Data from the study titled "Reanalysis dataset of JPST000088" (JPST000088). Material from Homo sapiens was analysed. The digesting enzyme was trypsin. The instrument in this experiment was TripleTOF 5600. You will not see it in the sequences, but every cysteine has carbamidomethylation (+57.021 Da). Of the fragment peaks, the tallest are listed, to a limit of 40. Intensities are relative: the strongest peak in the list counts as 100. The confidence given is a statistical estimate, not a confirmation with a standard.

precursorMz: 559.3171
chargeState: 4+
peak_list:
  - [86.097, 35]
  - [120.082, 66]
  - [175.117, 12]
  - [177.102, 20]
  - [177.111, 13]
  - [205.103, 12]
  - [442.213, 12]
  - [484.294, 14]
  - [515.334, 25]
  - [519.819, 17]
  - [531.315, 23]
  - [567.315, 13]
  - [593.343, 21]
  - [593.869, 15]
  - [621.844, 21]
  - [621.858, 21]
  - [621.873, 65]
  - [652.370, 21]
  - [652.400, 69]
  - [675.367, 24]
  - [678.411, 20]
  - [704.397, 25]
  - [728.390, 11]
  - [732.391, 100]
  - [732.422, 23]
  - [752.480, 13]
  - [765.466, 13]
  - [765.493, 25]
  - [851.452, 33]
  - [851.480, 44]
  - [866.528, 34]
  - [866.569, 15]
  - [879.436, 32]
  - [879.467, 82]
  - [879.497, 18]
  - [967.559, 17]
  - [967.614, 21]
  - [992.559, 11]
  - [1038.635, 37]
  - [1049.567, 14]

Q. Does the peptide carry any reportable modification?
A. No modifications to list.

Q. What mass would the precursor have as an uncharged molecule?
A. Taking the proton mass 1.00728 off the m/z and then multiplying by 4 gives 2233.239 Da.

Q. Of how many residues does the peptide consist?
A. Residues: 20.

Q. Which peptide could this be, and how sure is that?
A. RFLNSGGFIGFATTIHQIVR, probability 99%

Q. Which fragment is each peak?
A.
ion	m/z
y1	175.117
y4	515.334
y5	652.400
y6	765.466
y7	866.528
y8	967.559
y8++	484.294
y9++	519.819
y10++	593.343
y11++	621.858
y12++	678.411
b4	531.315
b6	675.367
b7	732.391
b8	879.436
b9	992.559
b10	1049.567
b16-H2O++	851.452
imm L/I	86.097
imm F	120.082

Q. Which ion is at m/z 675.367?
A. What appears at m/z 675.367 is b6, namely the first 6 residues (RFLNSG), charge 1+.

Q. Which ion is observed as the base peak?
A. That peak, m/z 732.391, is b7: the first 7 residues (RFLNSGG), charge 1+.

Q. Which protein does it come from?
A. Multifunctional procollagen lysine hydroxylase and glycosyltransferase LH3 (PLOD3, O60568), residues 162 to 181.

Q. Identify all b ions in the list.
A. b4, b6, b7, b8, b9 and b10.